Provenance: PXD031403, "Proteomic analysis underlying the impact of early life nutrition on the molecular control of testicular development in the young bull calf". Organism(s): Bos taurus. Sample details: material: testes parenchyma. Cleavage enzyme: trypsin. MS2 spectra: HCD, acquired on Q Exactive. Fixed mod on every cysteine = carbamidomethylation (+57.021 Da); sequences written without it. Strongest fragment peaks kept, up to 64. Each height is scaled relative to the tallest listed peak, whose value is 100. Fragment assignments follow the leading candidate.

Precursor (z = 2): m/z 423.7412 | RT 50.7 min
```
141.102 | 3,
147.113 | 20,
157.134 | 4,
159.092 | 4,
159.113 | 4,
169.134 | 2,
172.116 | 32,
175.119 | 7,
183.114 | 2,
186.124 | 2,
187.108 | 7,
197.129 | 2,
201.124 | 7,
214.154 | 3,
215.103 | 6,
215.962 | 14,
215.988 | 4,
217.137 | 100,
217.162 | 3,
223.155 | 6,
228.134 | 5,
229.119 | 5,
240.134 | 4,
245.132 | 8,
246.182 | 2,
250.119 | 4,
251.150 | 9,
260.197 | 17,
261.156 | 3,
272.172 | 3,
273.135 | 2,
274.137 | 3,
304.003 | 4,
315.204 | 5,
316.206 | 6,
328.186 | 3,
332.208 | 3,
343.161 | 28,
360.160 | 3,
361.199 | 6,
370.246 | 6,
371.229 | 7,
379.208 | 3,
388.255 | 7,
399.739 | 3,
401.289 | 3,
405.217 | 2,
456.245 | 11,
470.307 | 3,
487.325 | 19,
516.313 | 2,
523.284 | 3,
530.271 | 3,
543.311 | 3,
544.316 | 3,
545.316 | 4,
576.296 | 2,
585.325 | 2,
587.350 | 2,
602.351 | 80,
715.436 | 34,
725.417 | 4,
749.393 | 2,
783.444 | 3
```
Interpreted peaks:
217.137 a2
602.351 y5
715.436 y6
343.161 internal DVQ
147.113 y1
487.325 y4
260.197 y2
456.245 internal IDVQ
245.132 b2
388.255 y3
187.108 internal DV-CO
371.229 y3-NH3
201.124 internal ID-CO
215.103 internal DV
370.246 y3-H2O
228.134 internal VQ
229.119 internal ID
360.160 b3
328.186 internal IDV
585.325 y5-NH3
Peptide candidates: {"MIDVQIK": "confident"}
Formula: C37H67N9O11S; Monoisotopic mass: 845.4681 Da; Share of listed intensity explained: 66%; Bonds covered: 6 of 6; Protein: 18S rRNA (guanine-N(7))-methyltransferase (BUD23, Q58DP0); Location: 32-38; Species: Bos taurus